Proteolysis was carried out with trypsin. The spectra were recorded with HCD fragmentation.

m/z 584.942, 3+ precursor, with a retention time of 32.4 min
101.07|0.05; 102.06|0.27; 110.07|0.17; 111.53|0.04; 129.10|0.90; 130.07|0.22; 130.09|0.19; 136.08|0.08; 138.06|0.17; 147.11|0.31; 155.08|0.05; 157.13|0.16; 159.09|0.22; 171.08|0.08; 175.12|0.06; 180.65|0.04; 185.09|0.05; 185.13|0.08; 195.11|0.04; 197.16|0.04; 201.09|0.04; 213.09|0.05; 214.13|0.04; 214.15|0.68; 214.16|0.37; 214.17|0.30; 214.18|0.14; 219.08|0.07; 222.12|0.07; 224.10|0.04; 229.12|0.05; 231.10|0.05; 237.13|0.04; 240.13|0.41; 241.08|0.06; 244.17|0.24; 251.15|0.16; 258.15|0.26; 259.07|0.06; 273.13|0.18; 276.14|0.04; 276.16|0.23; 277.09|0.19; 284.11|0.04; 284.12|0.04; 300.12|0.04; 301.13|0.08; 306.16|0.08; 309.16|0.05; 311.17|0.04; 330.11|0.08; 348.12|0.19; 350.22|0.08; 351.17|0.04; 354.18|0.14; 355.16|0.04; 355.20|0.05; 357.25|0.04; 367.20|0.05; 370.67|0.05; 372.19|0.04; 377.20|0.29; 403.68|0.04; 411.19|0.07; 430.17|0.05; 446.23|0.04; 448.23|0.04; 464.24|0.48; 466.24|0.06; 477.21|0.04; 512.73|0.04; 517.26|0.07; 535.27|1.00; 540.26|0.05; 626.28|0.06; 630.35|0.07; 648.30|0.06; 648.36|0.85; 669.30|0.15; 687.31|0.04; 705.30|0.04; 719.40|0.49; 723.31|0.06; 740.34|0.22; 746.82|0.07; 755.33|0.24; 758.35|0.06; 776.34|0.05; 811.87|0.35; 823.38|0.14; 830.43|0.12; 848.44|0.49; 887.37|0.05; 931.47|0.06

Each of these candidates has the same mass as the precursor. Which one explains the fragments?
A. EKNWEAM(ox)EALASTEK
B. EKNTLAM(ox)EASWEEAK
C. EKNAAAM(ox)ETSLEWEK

Answer: A
Matches (b and y ions) = 12 for A, 3 for B and 4 for C.

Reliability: very high
Peaks accounted for:
  147.11 y1
  276.16 y2
  377.20 y3
  464.24 y4
  535.27 y5
  648.36 y6
  719.40 y7
  848.44 y8
  258.15 b2
  372.19 b3
  687.31 b5
  758.35 b6
  129.10 y1-H2O
  130.09 y1-NH3
  446.23 y4-H2O
  517.26 y5-H2O
  630.35 y6-H2O
  830.43 y8-H2O
  931.47 y9-CH4SO
  240.13 b2-H2O
  354.18 b3-H2O
  355.16 b3-NH3
  540.26 b4-H2O
  669.30 b5-H2O
  740.34 b6-H2O
  370.67 b6-H2O²⁺
  887.37 b7-H2O
  102.06 a1
  157.13 internal-AL-CO
  185.13 internal-AL
  201.09 internal-EA
  213.09 internal-TE-H2O
  219.08 internal-AM(ox)
  231.10 internal-TE
  259.07 internal-M(ox)E-H2O
  273.13 internal-NW-CO
  277.09 internal-M(ox)E
  301.13 internal-NW
  330.11 internal-EAM(ox)-H2O
  348.12 internal-EAM(ox)
  430.17 internal-NWE
  159.09 imm(W)